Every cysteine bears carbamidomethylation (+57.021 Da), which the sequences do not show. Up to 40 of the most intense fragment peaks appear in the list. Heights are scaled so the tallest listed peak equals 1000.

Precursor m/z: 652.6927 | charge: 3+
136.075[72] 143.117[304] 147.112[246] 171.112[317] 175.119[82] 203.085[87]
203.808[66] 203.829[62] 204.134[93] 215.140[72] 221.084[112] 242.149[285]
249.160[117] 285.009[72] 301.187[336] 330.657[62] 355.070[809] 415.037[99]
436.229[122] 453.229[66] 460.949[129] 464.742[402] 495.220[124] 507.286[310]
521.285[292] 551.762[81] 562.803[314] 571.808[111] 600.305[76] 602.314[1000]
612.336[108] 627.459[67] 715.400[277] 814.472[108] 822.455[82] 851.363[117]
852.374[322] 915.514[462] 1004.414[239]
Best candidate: VAAAHAVHNGLTVLPQTEK
Chance of being right: 0.99
Lower-ranked matches: nothing close
Formula: C86H142N26O26
Monoisotopic mass: 1955.0589 Da
Error: -1.3 ppm
Intensity explained: 56%
Backbone bonds with an ion: 11 of 18
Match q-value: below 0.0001
Protein: Hydroxycarboxylate dehydrogenase A (hcxA, P45579)
Location: 253-271
Taxon: Escherichia coli
Precursor neutral mass: 1955.056 Da
Order not shown by the fragments: V1-A2, H5-A6, V7-N9, P15-E18
Peak assignments: 143.117 [a2], 147.112 [y1], 171.112 [b2], 215.140 [internal LT], 242.149 [b3], 436.229 [b9(2+)], 464.742 [b10(2+)], 521.285 [b6], 562.803 [b12-H2O(2+)], 571.808 [b12(2+)], 602.314 [y5], 612.336 [b13-H2O(2+)], 715.400 [y6], 814.472 [y7], 822.455 [y15(2+)], 915.514 [y8]

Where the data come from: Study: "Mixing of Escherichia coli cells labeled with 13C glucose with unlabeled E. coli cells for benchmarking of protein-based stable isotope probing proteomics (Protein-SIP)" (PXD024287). Sample: Escherichia coli. Experimental condition: strain: K-12; material: cell pellet; medium: M9 minimal medium with glucose. The protease used was trypsin. Instrument and fragmentation method: Q Exactive Plus, HCD.